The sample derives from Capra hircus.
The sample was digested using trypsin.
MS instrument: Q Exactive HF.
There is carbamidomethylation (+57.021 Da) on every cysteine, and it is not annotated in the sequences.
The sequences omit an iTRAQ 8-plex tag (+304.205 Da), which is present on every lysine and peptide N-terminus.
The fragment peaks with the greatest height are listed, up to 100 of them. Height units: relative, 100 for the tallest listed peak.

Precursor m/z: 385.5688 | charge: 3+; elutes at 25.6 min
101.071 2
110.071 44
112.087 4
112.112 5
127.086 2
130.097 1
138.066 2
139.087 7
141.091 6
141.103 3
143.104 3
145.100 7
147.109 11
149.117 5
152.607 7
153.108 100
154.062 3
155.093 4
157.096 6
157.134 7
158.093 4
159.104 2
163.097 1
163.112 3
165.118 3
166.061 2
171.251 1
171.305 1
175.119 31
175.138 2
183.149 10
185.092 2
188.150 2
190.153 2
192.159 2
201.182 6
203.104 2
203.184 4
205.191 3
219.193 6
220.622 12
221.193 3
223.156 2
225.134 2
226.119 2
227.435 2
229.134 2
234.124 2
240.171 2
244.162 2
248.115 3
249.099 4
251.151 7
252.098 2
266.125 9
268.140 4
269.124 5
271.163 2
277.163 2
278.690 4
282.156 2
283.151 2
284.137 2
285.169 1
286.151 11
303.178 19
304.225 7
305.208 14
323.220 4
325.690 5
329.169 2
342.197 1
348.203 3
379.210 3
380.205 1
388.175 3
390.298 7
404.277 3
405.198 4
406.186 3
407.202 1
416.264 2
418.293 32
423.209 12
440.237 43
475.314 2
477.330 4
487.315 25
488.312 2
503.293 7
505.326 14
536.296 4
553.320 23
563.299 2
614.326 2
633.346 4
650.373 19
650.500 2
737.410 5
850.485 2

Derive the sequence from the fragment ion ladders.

Precursor record: m/z 385.5688 | charge 3+ | neutral mass 1153.685 Da.

y ladder, read from the C-terminal end, beginning with water plus a proton (19.018):
y1 175.119: +156.101 = R
y2 303.178: +128.059 = Q
y3 440.237: +137.059 = H
y4 553.320: +113.083 = L/I
y5 650.373: +97.053 = P
y6 737.410: +87.037 = S
Gap between the last y ion and the whole peptide (MH+): 417.28 = L/I with the terminal +304.21

b series, reading in from the N-terminus, initial value a proton (1.007):
b1 418.293: +417.286 = L/I with the terminal +304.21
b2 505.326: +87.033 = S

Answer: the peptide is LSPLHQR, with calculated mass 1153.687 Da. The steps do not tell L from I, so the letters chosen there are not shown by the ladders.

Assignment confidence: 0.99
Identified fragments: 101.071 -> imm. Q; 110.071 -> imm. H; 112.087 -> imm. R-NH3; 157.096 -> internal SP-CO; 158.093 -> y(1)-NH3; 175.119 -> y(1); 185.092 -> internal SP; 220.622 -> y(3) 2+; 223.156 -> internal LH-CO; 251.151 -> internal LH; 266.125 -> internal HQ; 277.163 -> y(4) 2+; 285.169 -> y(2)-H2O; 286.151 -> y(2)-NH3; 303.178 -> y(2); 325.690 -> y(5) 2+; 348.203 -> internal PLH; 379.210 -> internal LHQ; 390.298 -> a(1); 418.293 -> b(1); 423.209 -> y(3)-NH3; 440.237 -> y(3); 477.330 -> a(2); 487.315 -> b(2)-H2O; 505.326 -> b(2); 536.296 -> y(4)-NH3; 553.320 -> y(4); 633.346 -> y(5)-NH3; 650.373 -> y(5); 737.410 -> y(6)